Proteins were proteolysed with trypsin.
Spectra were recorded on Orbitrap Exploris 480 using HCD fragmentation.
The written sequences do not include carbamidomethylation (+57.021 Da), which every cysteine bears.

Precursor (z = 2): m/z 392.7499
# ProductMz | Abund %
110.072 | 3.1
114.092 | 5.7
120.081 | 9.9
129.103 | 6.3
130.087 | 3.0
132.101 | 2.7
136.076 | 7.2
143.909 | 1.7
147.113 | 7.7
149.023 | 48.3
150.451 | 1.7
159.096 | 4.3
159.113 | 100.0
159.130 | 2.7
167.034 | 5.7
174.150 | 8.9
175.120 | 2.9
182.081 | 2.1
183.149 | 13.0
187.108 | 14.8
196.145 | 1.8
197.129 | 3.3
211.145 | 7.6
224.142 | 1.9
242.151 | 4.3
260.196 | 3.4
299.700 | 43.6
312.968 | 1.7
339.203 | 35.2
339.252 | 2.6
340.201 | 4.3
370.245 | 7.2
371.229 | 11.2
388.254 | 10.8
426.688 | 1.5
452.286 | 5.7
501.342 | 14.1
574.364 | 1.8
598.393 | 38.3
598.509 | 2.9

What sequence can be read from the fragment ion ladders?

The uncharged mass of the precursor at m/z 392.7499 (2+) is 783.485 Da.

Starting from water plus a proton (19.018), the y series reads from the C-terminus:
y1 147.113: +128.095 = K
y2 260.196: +113.083 = L/I
y3 388.254: +128.058 = Q
y4 501.342: +113.088 = L/I
y5 598.393: +97.051 = P
Delta (MH+ - last y): 186.10 = a gap consistent with S + V

So far the sequence reads [gap 186.10]PLQLK, with masses in place of the unread parts. L = Leu or Ile.

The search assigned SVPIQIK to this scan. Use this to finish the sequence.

SV accounts for the 186.10 gap (calc. 186.100).
Total: 783.485 Da calculated, 783.485 Da from the precursor.

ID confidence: 0.99
Assignments: 129.103: y1-H2O, 130.087: y1-NH3, 147.113: y1, 159.113: a2, 183.149: internal-PI-CO, 187.108: b2, 197.129: internal-VP, 211.145: internal-PI, 242.151: internal-IQ, 260.196: y2, 299.700: y5²⁺, 339.203: internal-PIQ, 370.245: y3-H2O, 371.229: y3-NH3, 388.254: y3, 452.286: internal-PIQI, 501.342: y4, 598.393: y5